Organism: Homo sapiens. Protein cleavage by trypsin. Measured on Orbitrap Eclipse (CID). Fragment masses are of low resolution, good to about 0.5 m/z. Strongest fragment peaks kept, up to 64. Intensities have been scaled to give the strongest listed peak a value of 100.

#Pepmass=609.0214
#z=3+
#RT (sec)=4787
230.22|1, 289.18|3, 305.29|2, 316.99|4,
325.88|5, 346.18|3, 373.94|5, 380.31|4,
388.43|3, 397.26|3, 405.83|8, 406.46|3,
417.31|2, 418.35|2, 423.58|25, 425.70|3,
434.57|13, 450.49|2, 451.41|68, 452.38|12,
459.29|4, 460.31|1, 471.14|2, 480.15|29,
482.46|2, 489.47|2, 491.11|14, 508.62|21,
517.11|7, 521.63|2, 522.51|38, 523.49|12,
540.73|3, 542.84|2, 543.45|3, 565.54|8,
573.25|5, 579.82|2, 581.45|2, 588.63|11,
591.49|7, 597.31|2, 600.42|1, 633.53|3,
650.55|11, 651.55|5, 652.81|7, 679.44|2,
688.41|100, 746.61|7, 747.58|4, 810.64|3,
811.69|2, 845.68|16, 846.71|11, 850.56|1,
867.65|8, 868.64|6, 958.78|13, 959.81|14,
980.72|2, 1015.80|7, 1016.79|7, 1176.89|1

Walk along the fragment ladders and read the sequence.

Converting the precursor at m/z 609.0214 (3+) to neutral mass gives 1824.042 Da.

y series, C-terminal residue first, counted from water plus a proton (19.018):
y1 451.41: +432.39 = K(+304.21)
y2 522.51: +71.10 = A
y3 650.55: +128.04 = Q
y4 810.64: +160.09 = C(+57.02)
y5 867.65: +57.01 = G
y6 980.72: +113.07 = L/I
Beyond the last y ion, up to the whole peptide (MH+): 844.33 = a stretch of undetermined residues

b ladder from the N-terminus, baseline proton = 1.007:
b2 489.47: +488.46 = a mass that would fit A + L/I, or P + S, after taking off the terminal +304.21
b4 746.61: +257.14 = a mass that would fit A + W, or C(+57.02) + P, or E + Q, or R + T
b5 845.68: +99.07 = V
b6 958.78: +113.10 = L/I
b7 1015.80: +57.02 = G

That gives {488.46}{257.14}VLGC[Carbamidomethyl]QAK[TMTpro]; these steps do not settle the rest. Any L could be I.

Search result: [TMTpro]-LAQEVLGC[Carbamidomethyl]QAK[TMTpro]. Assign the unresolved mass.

- [TMTpro]-LA: calculated 488.328, observed 488.46
- QE: calculated 257.101, observed 257.14
Peptide mass: 1824.042 Da (calculated).

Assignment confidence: almost certain
Annotated peaks: 451.41 -> y1+, 522.51 -> y2+, 480.15 -> b6++, 423.58 -> b5++, 508.62 -> b7++, 845.68 -> b5+, 491.11 -> y6++, 958.78 -> b6+, 434.57 -> y5++, 452.38 -> y1+ iso1, 523.49 -> y2+ iso1, 650.55 -> y3+, 846.71 -> b5+ iso1, 588.63 -> b8++, 405.83 -> y4++, 867.65 -> y5+, 1015.80 -> b7+, 746.61 -> b4+, 651.55 -> y3+ iso1, 325.88 -> y3++, 747.58 -> b4+ iso1, 810.64 -> y4+, 633.53 -> y3-NH3+, 489.47 -> b2+, 980.72 -> y6+